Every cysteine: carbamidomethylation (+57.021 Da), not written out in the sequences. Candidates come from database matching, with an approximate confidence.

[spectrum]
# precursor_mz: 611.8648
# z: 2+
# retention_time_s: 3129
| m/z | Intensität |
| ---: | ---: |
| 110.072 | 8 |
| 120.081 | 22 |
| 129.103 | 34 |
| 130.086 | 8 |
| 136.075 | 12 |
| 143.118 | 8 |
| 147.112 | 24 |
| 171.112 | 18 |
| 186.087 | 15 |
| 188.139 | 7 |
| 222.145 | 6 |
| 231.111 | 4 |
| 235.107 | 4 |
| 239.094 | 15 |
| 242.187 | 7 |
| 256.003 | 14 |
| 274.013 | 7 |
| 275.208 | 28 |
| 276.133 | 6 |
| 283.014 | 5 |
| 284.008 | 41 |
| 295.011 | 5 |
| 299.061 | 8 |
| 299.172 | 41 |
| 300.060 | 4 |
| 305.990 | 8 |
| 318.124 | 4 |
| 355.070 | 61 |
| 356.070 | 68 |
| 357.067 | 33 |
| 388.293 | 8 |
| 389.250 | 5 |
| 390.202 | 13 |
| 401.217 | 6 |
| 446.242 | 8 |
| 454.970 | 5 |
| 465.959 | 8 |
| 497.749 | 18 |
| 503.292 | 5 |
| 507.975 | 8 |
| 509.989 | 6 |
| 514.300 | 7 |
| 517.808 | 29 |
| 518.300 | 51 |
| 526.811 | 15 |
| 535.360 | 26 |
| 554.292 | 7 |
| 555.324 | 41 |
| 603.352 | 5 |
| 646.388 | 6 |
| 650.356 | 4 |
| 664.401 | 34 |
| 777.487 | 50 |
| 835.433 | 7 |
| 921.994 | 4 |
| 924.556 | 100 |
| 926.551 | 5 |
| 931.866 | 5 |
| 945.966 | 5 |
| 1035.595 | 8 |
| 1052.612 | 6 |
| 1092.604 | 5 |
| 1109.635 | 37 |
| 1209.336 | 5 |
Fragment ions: 147.11 -> y1, 275.21 -> y2, 388.29 -> y3, 535.36 -> y4, 664.40 -> y5, 777.49 -> y6, 389.25 -> y6++, 924.56 -> y7, 1052.61 -> y8, 526.81 -> y8++, 1109.64 -> y9, 555.32 -> y9++, 171.11 -> b2, 299.17 -> b3, 446.24 -> b4, 835.43 -> b7, 129.10 -> y1-H2O, 130.09 -> y1-NH3, 646.39 -> y5-H2O, 1035.60 -> y8-NH3, 517.81 -> y8-H2O++, 518.30 -> y8-NH3++, 1092.60 -> y9-NH3, 143.12 -> a2, 603.35 -> precursor-NH3++, 186.09 -> internal GQ, 242.19 -> internal LK, 276.13 -> internal QF, 390.20 -> internal FLE, 120.08 -> Imm-F
Top hit: LGQFLEFLKK
Est. probability: 99%
Monoisotopic mass: 1221.7121 Da
Precursor mass error: +2.4 ppm
Share of listed intensity explained: 62%
Bonds covered: 9 of 9
Measured neutral mass: 1221.715 Da
Residues the ladder does not order: none

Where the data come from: Taxon: Homo sapiens. The spectra were recorded with HCD fragmentation.